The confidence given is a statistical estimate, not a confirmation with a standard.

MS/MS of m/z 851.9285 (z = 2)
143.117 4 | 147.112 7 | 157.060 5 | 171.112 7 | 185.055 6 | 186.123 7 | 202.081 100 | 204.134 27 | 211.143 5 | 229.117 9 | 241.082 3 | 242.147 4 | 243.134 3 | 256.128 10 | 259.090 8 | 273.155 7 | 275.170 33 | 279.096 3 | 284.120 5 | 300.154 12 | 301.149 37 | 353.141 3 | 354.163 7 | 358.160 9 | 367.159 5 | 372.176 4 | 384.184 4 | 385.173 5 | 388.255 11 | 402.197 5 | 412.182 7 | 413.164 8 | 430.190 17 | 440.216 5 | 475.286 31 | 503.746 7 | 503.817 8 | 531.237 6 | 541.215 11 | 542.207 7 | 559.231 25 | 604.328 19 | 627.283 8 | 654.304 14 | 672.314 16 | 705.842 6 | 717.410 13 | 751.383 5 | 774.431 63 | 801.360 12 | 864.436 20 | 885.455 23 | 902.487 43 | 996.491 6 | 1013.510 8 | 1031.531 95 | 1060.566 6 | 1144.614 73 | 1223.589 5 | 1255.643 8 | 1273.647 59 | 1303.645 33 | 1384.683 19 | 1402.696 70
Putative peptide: SNVEELEQGLESLAGK
Estimated probability: 99%
Modified residues: none
Formula: C71H119N19O29
Calculated monoisotopic mass: 1701.8421 Da
Mass error: +0.2 ppm
Neutral mass: 1701.842 Da
Stretches of unproven order: S1-N2
Peak identities:
143.117,int GL-CO
147.112,y1
171.112,int GL
185.055,b2-NH3
186.123,y2-H2O
202.081,b2
204.134,y2
229.117,int VE
241.082,int EE-H2O
242.147,int LAG
243.134,int EL
259.090,int EE
273.155,a3
275.170,y3
284.120,b3-NH3
300.154,int GLE
301.149,b3
354.163,int EEL-H2O
358.160,int VEE
372.176,int EEL
388.255,y4
402.197,a4
412.182,b4-H2O
413.164,b4-NH3
430.190,b4
475.286,y5
531.237,a5
541.215,b5-H2O
542.207,b5-NH3
559.231,b5
604.328,y6
654.304,b6-H2O
672.314,b6
717.410,y7
751.383,y14++
774.431,y8
801.360,b7
885.455,y9-NH3
902.487,y9
1013.510,y10-H2O
1031.531,y10
1144.614,y11
1255.643,y12-H2O
1273.647,y12
1384.683,y13-H2O
1402.696,y13

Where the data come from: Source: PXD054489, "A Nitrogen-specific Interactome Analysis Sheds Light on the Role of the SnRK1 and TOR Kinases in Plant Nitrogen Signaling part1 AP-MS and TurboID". Sample species: Arabidopsis thaliana. Sample conditions: strain: PSB-D cell culture; material: cell suspension culture cells. Digest: trypsin. The measurements were made on Q Exactive.